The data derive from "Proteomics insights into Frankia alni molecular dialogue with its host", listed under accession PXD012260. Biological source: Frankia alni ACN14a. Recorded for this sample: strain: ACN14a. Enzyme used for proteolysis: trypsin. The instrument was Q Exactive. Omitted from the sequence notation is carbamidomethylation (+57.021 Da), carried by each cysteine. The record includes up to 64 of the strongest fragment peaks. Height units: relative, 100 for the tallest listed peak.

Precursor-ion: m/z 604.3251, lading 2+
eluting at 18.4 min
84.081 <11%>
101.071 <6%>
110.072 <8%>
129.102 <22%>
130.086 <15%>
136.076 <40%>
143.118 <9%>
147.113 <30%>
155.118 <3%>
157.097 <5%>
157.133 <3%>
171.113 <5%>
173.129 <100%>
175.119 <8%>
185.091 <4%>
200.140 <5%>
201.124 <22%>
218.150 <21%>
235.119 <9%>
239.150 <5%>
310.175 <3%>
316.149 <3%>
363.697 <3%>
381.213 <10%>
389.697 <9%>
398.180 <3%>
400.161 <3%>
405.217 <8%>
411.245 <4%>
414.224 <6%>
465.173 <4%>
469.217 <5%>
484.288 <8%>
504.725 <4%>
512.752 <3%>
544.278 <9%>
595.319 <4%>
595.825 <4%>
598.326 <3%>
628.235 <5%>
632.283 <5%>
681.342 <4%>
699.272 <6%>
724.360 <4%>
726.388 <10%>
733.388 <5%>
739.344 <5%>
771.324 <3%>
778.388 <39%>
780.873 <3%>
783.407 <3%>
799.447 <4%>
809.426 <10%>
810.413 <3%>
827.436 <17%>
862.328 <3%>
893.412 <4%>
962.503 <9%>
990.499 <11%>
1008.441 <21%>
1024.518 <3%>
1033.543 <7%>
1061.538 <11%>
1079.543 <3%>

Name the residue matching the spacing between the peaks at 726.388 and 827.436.
A difference of 101.048 is observed; it matches threonine (T), residue mass 101.048.

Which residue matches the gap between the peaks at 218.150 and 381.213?
Measured gap 163.063 versus residue mass 163.063: a match to tyrosine (Y).

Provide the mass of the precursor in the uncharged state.
(m/z − 1.00728) × 2 = 1206.636 Da.

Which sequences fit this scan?
VRLDGGQTYAK (confidence 0.99)

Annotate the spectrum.
136.076 -> imm(Y) | 147.113 -> y(1) | 129.102 -> y(1)-H2O | 201.124 -> y(2)-NH3 | 218.150 -> y(2) | 827.436 -> b(8) | 130.086 -> y(1)-NH3 | 990.499 -> b(9) | 84.081 -> imm(K-NH3) | 1061.538 -> b(10) | 726.388 -> b(7) | 809.426 -> b(8)-H2O | 381.213 -> y(3) | 962.503 -> a(9) | 484.288 -> b(4) | 405.217 -> b(8)-H2O^2 | 1033.543 -> a(10) | 414.224 -> b(8)^2 | 101.071 -> imm(Q) | 239.150 -> b(2)-NH3 | 200.140 -> y(2)-H2O | 724.360 -> y(7) | 799.447 -> a(8) | 595.825 -> precursor-H2O^2 13C | 595.319 -> precursor-H2O^2 | 363.697 -> b(7)^2 | 810.413 -> b(8)-NH3 | 598.326 -> b(6)
Likely co-fragmented peptide: TVDDPHYAYK (2+), giving 310.175 -> y(2) | 316.149 -> b(3) | 544.278 -> y(4) | 778.388 -> y(6) | 893.412 -> y(7) | 1008.441 -> y(8)